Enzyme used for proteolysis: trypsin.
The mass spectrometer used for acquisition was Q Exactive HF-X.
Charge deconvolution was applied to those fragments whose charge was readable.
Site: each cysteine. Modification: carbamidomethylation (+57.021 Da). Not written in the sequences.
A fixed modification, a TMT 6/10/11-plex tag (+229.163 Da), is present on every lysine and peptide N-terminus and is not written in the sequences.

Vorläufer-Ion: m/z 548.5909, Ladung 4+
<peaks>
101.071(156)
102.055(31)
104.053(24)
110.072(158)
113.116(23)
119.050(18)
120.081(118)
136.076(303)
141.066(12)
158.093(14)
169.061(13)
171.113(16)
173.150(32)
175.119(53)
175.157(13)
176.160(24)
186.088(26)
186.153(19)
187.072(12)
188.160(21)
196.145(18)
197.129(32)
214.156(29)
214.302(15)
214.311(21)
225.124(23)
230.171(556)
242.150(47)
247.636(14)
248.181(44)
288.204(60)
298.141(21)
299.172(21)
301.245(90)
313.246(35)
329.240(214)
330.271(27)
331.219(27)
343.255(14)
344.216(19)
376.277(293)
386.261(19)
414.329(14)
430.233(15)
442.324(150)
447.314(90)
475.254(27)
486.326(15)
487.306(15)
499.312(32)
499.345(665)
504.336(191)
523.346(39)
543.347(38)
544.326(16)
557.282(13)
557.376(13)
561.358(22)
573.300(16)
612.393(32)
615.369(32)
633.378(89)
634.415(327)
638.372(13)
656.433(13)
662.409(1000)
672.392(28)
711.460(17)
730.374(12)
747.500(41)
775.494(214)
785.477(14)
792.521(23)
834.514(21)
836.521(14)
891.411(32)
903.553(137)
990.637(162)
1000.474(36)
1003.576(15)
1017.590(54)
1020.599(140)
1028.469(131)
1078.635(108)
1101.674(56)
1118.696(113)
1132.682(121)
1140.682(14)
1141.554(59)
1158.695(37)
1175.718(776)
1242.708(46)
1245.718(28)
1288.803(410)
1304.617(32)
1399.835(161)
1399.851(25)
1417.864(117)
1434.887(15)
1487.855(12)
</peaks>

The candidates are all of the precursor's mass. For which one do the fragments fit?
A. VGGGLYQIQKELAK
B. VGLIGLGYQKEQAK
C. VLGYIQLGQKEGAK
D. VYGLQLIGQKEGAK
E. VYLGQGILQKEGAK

Candidate C.

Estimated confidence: 0.99
Marked peaks: 376.277 is y1 +K, 447.314 is y2 +A, 504.336 is y3 +G, 633.378 is y4 +E, 990.637 is y5 +K, 1118.696 is y6 +Q, 1175.718 is y7 +G, 1288.803 is y8 +L, 329.240 is b1 +V, 442.324 is b2 +L, 499.345 is b3 +G, 662.409 is b4 +Y, 775.494 is b5 +I, 903.553 is b6 +Q, 486.326 is y3-H2O, 487.306 is y3-NH3, 615.369 is y4-H2O, 1101.674 is y6-NH3, 1158.695 is y7-NH3, 1399.835 is y9-NH3, 301.245 is a1, 414.329 is a2, 634.415 is a4, 747.500 is a5, 158.093 is GQ-CO internal, 169.061 is EG-H2O internal, 171.113 is LG internal, 186.088 is GQ internal, 187.072 is EG internal, 214.156 is IQ-CO internal, 242.150 is IQ internal, 299.172 is QLG internal, 543.347 is GQK internal, 656.433 is LGQK internal, 672.392 is GQKE internal, 101.071 is imm. Q, 102.055 is imm. E, 136.076 is imm. Y, 230.171 is cleaved tag